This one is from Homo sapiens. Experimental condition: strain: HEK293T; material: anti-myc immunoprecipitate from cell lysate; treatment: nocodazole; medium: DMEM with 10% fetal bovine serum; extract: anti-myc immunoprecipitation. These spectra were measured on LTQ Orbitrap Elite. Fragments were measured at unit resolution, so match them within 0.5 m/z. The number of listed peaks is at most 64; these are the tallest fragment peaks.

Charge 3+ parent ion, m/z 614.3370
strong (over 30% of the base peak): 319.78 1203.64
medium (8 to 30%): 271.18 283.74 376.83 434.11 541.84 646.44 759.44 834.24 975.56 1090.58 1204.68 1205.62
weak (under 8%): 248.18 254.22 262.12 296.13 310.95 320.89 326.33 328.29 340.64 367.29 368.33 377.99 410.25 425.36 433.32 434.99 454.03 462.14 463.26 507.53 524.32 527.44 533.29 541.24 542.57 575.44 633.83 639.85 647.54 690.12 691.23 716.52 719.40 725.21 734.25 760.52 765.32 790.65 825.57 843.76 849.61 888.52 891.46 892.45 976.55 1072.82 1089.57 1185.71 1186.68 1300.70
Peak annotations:
- y2, 262.12
- y5, 575.44
- y6, 646.44
- y7, 759.44
- y8, 888.52
- y9, 975.56
- y10, 1089.57
- y11, 1203.64
- y13^2+, 716.52
- b3, 410.25
- b5^2+, 319.78
- b6^2+, 376.83
- b7^2+, 434.11
- b9^2+, 541.84
- b11^2+, 633.83
- b14^2+, 790.65
- y12-18, 1300.70
- b15^2+ or y15-18^2+, 834.24
- y6 M+1, 647.54
- y7 M+1, 760.52
- y9 M+1, 976.55
- y11 M+1, 1204.68
Sequence: RRPLN(+0.98)NNSEIALSLSR
How sure: 0.70
Also possible: RRPLNN(+0.98)NSEIALSLSR - 0.25
Localization is not certain.
Protein: Serine/threonine-protein kinase Chk2 (CHEK2, O96017); Residues: 180-195; Organism: Homo sapiens